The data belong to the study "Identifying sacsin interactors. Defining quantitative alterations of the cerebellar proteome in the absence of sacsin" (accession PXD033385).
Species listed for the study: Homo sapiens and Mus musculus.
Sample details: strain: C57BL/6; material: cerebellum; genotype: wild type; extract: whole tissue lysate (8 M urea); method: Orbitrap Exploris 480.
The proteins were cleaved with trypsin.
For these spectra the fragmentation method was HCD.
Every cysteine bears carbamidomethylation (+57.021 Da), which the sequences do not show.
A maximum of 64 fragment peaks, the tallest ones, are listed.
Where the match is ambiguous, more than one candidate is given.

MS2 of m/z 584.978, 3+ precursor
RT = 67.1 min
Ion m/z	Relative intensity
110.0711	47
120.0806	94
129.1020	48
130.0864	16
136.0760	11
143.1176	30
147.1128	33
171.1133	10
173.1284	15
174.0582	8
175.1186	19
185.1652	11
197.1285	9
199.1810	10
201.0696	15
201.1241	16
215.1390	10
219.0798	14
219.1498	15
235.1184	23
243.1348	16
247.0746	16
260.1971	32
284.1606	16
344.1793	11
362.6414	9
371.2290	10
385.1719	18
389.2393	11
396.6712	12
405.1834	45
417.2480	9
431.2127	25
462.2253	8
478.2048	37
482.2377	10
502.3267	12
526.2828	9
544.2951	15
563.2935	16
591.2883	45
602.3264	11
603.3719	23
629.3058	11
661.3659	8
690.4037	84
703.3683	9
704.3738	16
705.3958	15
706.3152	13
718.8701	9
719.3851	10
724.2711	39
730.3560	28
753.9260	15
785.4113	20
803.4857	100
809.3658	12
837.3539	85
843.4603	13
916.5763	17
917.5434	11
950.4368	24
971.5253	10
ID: MDPHENILLSTLEIK [99%]
Modifications: none | Chemical formula: C77H129N19O25S | Calculated monoisotopic mass: 1751.9128 Da | Share of listed intensity explained: 63% | Measured neutral mass: 1751.912 Da
Ion assignments: y1 (147.1128); y2 (260.1971); y3 (389.2393); y4 (502.3267); y5 (603.3719); y6 (690.4037); y7 (803.4857); y8 (916.5763); y12++ (705.3958); y13++ (753.9260); b2 (247.0746); b6 (724.2711); b6++ (362.6414); b7 (837.3539); b8 (950.4368); y1-H2O (129.1020); y1-NH3 (130.0864); y3-H2O (371.2290); a2 (219.0798); a7 (809.3658); int LS-CO (173.1284); int TL-H2O (197.1285); int LS (201.1241); int TL (215.1390); int PH (235.1184); int LE (243.1348); int TLE (344.1793); int STLE (431.2127); int PHEN (478.2048); int PHENI (591.2883); int PHENIL (704.3738); imm(H) (110.0711)